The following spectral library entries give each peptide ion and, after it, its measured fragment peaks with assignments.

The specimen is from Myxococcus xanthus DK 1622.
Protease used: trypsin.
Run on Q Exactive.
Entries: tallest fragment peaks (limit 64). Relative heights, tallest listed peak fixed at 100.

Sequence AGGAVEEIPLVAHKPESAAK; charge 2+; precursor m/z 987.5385
{175.1190, 8%} {186.0871, 7%} [b3] {229.1322, 7%} {257.1243, 21%} [b4] {266.1633, 6%} [int. HK] {275.1247, 5%} {284.1612, 4%} {285.1565, 5%} [int. GGAV]
{311.1714, 4%} {328.1979, 13%} [a5] {356.1923, 15%} [b5] {358.1628, 7%} [int. VEE] {366.1787, 9%} {368.1565, 5%} {372.1769, 4%} [int. EEI] {376.2180, 5%} [y4]
{386.1675, 4%} {457.2386, 5%} [a6] {467.2235, 5%} [b6-H2O] {475.2404, 9%} {485.2333, 11%} [b6] {497.1996, 4%} {503.2352, 10%} {515.2040, 5%}
{518.3100, 6%} [int. PLVAH] {586.2813, 6%} [a7] {596.2662, 9%} [b7-H2O] {602.3149, 25%} [y6] {614.2776, 32%} [b7] {624.3594, 10%} [y12++] {628.2898, 6%} {629.2844, 8%}
{646.4041, 18%} [int. PLVAHK] {699.3634, 8%} [a8] {709.3517, 4%} [b8-H2O] {727.3620, 14%} [b8] {730.4102, 12%} [y7] {845.9310, 5%} {867.4674, 10%} [y8] {925.5769, 6%}
{938.5056, 18%} [y9] {959.5289, 4%} {960.5265, 6%} {978.5035, 9%} {1030.5646, 5%} {1037.5798, 6%} [y10] {1074.5675, 7%} {1075.5540, 9%}
{1101.6096, 4%} {1229.7012, 4%} [y12-H2O] {1244.6725, 7%} [b13] {1245.6709, 13%} {1246.6682, 14%} {1247.7106, 100%} [y12] {1345.7343, 4%} {1360.7955, 10%} [y13]
{1372.7694, 4%} [b14] {1460.7625, 4%} {1471.7056, 24%} {1489.8575, 6%} {1490.8287, 5%} {1589.8070, 4%} {1618.8920, 9%} [y15] {1690.8496, 4%}
Reliability: 0.99

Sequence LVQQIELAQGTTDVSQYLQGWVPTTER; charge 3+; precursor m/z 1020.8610
{213.1598, 3%} [b2] {216.0976, 4%} [int. SQ] {228.1342, 2%} [int. VQ] {242.1498, 3%} [int. QI] {249.1593, 2%} [int. YL-CO] {257.1243, 6%} [int. QQ] {277.1548, 2%} [int. YL] {304.1611, 2%} [y2]
{341.2183, 6%} [b3] {353.1822, 2%} {358.2444, 2%} {370.2089, 3%} [int. QQI] {372.1638, 2%} [int. QGW] {379.1617, 4%} [int. SQY] {405.2107, 6%} [y3] {469.2773, 9%} [b4]
{474.2187, 2%} {482.2222, 2%} {499.2525, 2%} [int. QQIE] {503.2078, 2%} {506.2567, 2%} [y4] {528.2693, 2%} [y9-H2O++] {554.3658, 2%} [a5] {565.3361, 3%} [b5-NH3]
{582.3617, 9%} [b5] {585.3088, 2%} {586.2876, 4%} [y5-NH3] {595.3077, 2%} {603.3098, 100%} [y5] {612.3381, 2%} {666.3489, 2%} {683.3798, 2%}
{702.3776, 27%} [y6] {711.4038, 11%} [b6] {782.4432, 3%} {796.4644, 2%} {816.3746, 2%} {824.4907, 8%} [b7] {839.4282, 2%} {852.3665, 2%}
{888.4587, 12%} [y7] {895.5252, 11%} [b8] {945.4786, 40%} [y8] {947.4703, 3%} {1023.5900, 6%} [b9] {1051.4648, 2%} {1056.5154, 4%} [y9-NH3] {1073.5375, 21%} [y9]
{1080.6111, 2%} [b10] {1093.5223, 2%} {1111.0531, 2%} {1115.5353, 2%} {1150.5417, 2%} {1164.5708, 2%} {1186.6199, 14%} [y10] {1285.7026, 2%}
{1293.6060, 2%} {1315.6631, 2%} {1349.6796, 9%} [y11] {1397.7235, 2%} [b13] {1450.7052, 3%} {1477.7493, 3%} [y12] {1496.7877, 2%} [b14] {1564.7799, 6%} [y13]
Reliability: 0.99

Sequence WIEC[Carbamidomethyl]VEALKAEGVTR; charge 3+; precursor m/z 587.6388
{129.1025, 68%} {130.0655, 28%} {132.0811, 27%} {136.0758, 30%} {138.0551, 67%} {143.0818, 17%} {143.1181, 16%} {155.0815, 17%}
{159.0917, 88%} [W immonium] {166.0863, 15%} {169.1331, 16%} {170.0603, 59%} {171.1129, 18%} {175.1192, 48%} [y1] {177.1023, 18%} {181.0966, 17%}
{187.0870, 16%} {187.1445, 12%} {197.1287, 27%} {199.1812, 17%} {200.1426, 15%} {202.0533, 50%} {205.0972, 24%} {212.1032, 14%}
{219.0799, 78%} {228.1345, 25%} {242.1501, 38%} {255.1493, 45%} {272.1760, 71%} [a2] {276.1015, 79%} {284.1242, 20%} {285.0875, 14%}
{286.1415, 15%} [int. EGV] {290.0812, 14%} {299.1722, 12%} {324.1344, 15%} {352.1325, 12%} {369.2138, 17%} {395.1751, 100%} {397.2092, 13%}
{423.1693, 37%} {432.2573, 15%} [y4] {547.3211, 23%} {555.2988, 16%} {561.3000, 16%} [y5] {632.3378, 45%} [y6] {635.3517, 23%} {646.3943, 24%}
{666.8497, 19%} [y12++] {674.3342, 15%} {715.3584, 15%} {722.3642, 21%} [y13-H2O++] {731.3744, 45%} [y13++] {745.4633, 13%} {760.4340, 40%} [y7] {787.9171, 15%} [y14++]
{860.4793, 23%} {873.5186, 16%} [y8] {931.5226, 22%} {932.5272, 29%} {944.5527, 18%} [y9] {959.5673, 31%} {960.5689, 47%} {1073.5995, 25%} [y10]
Reliability: 0.99

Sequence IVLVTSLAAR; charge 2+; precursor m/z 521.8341
{74.0608, 10%} [T immonium] {84.0451, 15%} {84.0814, 9%} {86.0972, 100%} [L/I immonium] {87.0561, 2%} {90.0555, 18%} {101.0716, 9%} {102.0555, 5%}
{104.0534, 2%} {110.0718, 9%} {119.0492, 2%} {120.0811, 21%} {129.1024, 11%} {130.0500, 8%} {130.0648, 2%} {130.0863, 5%}
{136.0758, 39%} {147.0763, 9%} {147.1126, 5%} {155.0816, 1%} {158.0930, 2%} [y1-NH3] {159.0909, 1%} {167.0555, 9%} {169.0519, 2%}
{175.1192, 16%} [y1] {185.1649, 89%} [a2] {193.0967, 3%} {199.1081, 1%} {201.1232, 3%} [int. VT] {213.0869, 1%} {213.1598, 69%} [b2] {217.0824, 1%}
{218.1499, 5%} {221.0918, 2%} {234.1073, 3%} {240.0968, 2%} {284.1879, 3%} {288.2032, 3%} {298.1303, 2%} {299.0614, 13%}
{301.0598, 13%} {304.1690, 7%} {326.2436, 16%} [b3] {346.9753, 2%} {361.0283, 2%} {385.7007, 9%} {406.7543, 2%} [y8-H2O++] {417.0330, 2%}
{428.2498, 2%} {430.2783, 3%} [y4] {442.2408, 7%} {473.2319, 4%} {503.1818, 6%} {504.1914, 1%} {504.3087, 2%} {517.3094, 11%} [y5]
{591.8156, 2%} {607.3308, 4%} {618.2566, 2%} {618.3569, 48%} [y6] {717.4257, 25%} [y7] {760.4293, 2%} {830.5099, 55%} [y8] {929.5771, 5%} [y9]
Reliability: 0.99